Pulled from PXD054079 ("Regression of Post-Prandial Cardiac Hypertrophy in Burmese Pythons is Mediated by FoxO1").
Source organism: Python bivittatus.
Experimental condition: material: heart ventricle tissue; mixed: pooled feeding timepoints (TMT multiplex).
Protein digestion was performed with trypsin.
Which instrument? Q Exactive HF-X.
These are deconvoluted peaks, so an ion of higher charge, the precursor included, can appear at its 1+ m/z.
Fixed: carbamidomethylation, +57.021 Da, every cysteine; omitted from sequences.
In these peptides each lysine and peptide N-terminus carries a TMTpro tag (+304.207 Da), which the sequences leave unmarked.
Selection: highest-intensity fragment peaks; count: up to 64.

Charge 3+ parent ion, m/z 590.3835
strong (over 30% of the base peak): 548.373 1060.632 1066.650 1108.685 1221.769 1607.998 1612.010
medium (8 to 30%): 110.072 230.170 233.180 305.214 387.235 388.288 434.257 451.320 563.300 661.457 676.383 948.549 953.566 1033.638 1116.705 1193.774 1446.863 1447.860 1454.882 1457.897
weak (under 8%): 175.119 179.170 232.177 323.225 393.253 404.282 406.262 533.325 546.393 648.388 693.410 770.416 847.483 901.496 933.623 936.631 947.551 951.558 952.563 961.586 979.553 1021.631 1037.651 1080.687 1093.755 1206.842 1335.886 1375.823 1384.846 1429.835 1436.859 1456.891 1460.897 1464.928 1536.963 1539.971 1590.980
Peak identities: 451.32: y1 +K; 548.37: y2 +P; 661.46: y3 +I; 1093.76: y4 +K; 1206.84: y5 +I; 1335.89: y6 +E; 434.26: b1 +E; 563.30: b2 +E; 676.38: b3 +I; 1108.69: b4 +K; 1221.77: b5 +I; 406.26: a1; 648.39: a3; 1080.69: a4; 1193.77: a5; 305.21: intact tag
Candidate peptides: {"EEIKIPK": "99%"}
Modified residues: only the fixed ones
Chemical formula: C63[13C]21H144N12[15N]6O21
Matched intensity: 34%
Cleavages seen: 6 of 6
Protein match: Protein ADP-ribosylarginine hydrolase-like protein 1 isoform X1 (ADPRHL1, A0A9F5MPV3)
Taxon: Python bivittatus
Neutral mass: 1768.129 Da